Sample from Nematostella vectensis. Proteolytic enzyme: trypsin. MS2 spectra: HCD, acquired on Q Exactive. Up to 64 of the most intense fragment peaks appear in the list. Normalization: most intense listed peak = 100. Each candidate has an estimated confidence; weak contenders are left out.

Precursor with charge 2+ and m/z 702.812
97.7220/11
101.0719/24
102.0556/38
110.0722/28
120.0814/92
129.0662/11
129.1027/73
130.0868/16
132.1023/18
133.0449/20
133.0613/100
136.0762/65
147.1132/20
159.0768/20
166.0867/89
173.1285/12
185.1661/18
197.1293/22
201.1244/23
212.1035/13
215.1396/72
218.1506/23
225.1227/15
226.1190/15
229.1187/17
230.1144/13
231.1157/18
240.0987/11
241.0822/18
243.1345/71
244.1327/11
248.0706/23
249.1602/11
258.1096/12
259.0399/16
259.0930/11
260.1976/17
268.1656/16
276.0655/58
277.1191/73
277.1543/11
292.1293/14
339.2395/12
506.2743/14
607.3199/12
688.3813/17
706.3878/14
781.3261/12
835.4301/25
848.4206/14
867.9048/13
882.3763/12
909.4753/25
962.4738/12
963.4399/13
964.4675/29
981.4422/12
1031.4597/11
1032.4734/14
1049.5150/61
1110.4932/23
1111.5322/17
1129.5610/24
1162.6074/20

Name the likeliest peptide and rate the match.
#1 DC[Carbamidomethyl]PTGHLTVEEF 0.99

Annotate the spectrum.
102.06 Imm-E, 110.07 Imm-H, 120.08 Imm-F, 133.04 Imm-C(cam), 166.09 y1, 248.07 a2, 276.07 b2, 277.12 y2-H2O, 506.27 internal PTGHL, 607.32 internal PTGHLT, 781.33 b7, 882.38 b8, 963.44 b9-H2O, 981.44 b9, 1110.49 b10, 1111.53 y10-H2O, 1129.56 y10

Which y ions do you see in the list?
y1 and y10.